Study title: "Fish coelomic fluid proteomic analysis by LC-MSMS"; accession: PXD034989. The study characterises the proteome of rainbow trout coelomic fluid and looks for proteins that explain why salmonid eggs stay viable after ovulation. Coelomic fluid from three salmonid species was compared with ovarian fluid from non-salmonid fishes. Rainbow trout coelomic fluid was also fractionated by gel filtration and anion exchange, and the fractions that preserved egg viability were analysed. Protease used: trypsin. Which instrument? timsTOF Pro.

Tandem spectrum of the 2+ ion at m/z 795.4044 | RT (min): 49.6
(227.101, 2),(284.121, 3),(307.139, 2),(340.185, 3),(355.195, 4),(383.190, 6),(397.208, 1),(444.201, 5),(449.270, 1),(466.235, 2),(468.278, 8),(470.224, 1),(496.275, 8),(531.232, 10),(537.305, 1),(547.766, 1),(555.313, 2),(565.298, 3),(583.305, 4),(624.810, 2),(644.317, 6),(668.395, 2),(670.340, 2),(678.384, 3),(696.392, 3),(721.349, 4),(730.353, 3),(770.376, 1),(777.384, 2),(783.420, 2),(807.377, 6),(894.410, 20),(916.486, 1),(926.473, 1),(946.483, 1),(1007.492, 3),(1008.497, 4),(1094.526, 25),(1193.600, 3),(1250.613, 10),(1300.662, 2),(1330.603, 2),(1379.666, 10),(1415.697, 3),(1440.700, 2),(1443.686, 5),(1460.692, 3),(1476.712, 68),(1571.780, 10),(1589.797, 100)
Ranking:
1) LPEGVSISYISHC(cam)K | secure, 99%
Theoretical neutral mass: 1588.7919 Da; Cleavages seen: 13 of 13; Measured neutral mass: 1588.794 Da; Order taken from the database: none
Fragment assignments: 1589.797: prec, 1476.712: y13, 1094.526: y9, 894.410: y7, 1250.613: y11, 531.232: y4, 1379.666: y12, 468.278: a5, 496.275: b5, 644.317: y5, 807.377: y6, 383.190: internal PEGV, 444.201: y3, 1443.686: b13, 583.305: b6, 696.392: b7, 284.121: internal PEG, 1193.600: y10, 340.185: b3, 1007.492: y8, 1415.697: a13, 678.384: b7-H2O, 565.298: b6-H2O, 307.139: y2, 668.395: a7, 783.420: b8, 555.313: a6, 227.101: internal PE, 397.208: b4, 470.224: internal PEGVS, 946.483: b9, 547.766: y9++